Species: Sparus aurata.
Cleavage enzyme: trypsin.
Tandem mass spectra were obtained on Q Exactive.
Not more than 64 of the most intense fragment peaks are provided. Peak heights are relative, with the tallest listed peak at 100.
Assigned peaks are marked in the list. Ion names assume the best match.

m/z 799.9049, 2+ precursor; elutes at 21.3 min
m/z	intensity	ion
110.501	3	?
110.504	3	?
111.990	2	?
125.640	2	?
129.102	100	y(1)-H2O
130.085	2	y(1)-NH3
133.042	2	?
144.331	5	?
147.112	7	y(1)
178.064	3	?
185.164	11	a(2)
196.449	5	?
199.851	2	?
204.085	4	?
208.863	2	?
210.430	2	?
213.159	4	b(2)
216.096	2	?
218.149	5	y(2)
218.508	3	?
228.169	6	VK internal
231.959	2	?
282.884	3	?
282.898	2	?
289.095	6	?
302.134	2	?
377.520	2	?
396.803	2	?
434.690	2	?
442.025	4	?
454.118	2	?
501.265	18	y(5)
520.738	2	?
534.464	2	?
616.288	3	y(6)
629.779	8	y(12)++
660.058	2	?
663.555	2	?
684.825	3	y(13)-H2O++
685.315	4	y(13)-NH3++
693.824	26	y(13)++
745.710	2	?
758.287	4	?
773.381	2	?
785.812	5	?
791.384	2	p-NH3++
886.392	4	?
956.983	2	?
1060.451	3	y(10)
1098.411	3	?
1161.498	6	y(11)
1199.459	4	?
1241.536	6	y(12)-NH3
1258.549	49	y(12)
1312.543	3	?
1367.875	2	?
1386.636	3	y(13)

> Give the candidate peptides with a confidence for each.
LVKPTENSNDGPEAK
ID confidence: 99%
Alternative assignments: none close

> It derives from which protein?
SUMO-activating enzyme subunit 1 (SAE1, A0A671WGM5), residues 183 to 197.

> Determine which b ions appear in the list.
b2.

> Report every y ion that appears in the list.
y1, y2, y5, y6, y10, y11, y12 and y13.

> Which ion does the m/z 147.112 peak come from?
The peak at m/z 147.112 comes from y(1), that is, the last residue (K), charge 1+.